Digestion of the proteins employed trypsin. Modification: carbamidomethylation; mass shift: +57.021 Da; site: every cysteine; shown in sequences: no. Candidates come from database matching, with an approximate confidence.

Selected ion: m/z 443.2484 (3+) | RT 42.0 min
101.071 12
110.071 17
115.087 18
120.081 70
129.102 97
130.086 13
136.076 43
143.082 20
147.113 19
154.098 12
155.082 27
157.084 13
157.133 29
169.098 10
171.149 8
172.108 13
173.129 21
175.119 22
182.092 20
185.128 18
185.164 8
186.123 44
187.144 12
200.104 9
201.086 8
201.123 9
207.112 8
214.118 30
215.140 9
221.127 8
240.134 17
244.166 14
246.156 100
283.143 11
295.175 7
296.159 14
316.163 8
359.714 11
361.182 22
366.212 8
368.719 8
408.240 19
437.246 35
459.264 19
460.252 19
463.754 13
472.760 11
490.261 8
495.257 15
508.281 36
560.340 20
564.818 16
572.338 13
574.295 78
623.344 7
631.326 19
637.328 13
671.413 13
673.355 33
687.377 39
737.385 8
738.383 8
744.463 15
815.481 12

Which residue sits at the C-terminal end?
It is arginine (R).

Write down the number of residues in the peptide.
Length: 12 residues.

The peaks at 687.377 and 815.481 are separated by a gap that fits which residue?
A gap of 128.104 fits lysine (K), residue mass 128.095.

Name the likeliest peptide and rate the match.
1) QALAEKLNVDAR [99%]

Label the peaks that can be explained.
a1 101.071
int(AL-CO) 157.133
a2 172.108
y1 175.119
b2-H2O 182.092
int(AL) 185.128
int(NV-CO) 186.123
b2 200.104
int(AE) 201.086
int(NV) 214.118
y2 246.156
b3-H2O 295.175
b3-NH3 296.159
y3 361.182
b4-H2O 366.212
b7-H2O++ 368.719
y7++ 408.240
prec-H2O+++ 437.246
y4 460.252
y8-H2O++ 463.754
y8++ 472.760
b5-H2O 495.257
y9++ 508.281
y10++ 564.818
y5 574.295
b6-H2O 623.344
y6 687.377
y7 815.481

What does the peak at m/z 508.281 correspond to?
m/z: 508.281 | Ion: y9++ | Description: the last 9 residues (AEKLNVDAR), charge 2+

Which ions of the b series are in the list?
b2.

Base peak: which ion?
The ion observed at m/z 246.156 is y2. It represents the last 2 residues (AR), charge 1+.

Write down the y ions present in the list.
y1, y2, y3, y4, y5, y6, y7, y8, y9 and y10.